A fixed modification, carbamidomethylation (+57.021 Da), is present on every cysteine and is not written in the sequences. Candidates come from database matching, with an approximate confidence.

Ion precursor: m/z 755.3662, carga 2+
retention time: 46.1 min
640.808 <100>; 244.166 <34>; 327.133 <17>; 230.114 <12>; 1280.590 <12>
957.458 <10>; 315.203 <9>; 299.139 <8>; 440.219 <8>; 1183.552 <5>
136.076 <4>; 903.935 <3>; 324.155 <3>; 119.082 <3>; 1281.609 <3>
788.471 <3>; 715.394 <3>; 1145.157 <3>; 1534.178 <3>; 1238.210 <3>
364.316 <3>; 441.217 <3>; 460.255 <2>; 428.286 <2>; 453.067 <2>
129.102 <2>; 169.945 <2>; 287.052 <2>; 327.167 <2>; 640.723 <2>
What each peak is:
mz,ion
460.26,y4
957.46,y9
1183.55,y11
1280.59,y12
640.81,y12(2+)
230.11,b2
327.17,b3
324.16,int PPE
Possible peptides:
1. TQPPEPAAEETPSR (prob. 90%)
Modified residues: none | Chemical formula: C63H100N18O25 | Calculated monoisotopic mass: 1508.7107 Da | Explained intensity: 54% | Backbone bonds with an ion: 4 of 13 | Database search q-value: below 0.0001 | Organism: Mus musculus | Stretches of unproven order: T1-Q2, P4-E5, P6-E10, T11-R14

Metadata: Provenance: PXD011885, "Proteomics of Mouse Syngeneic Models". Sample: Mus musculus. Recorded for this sample: strain: LLCsr; tumor type: lung cancer; extract: membrane-enriched fraction. Enzyme used for proteolysis: trypsin. Run on Q Exactive, fragmented with HCD.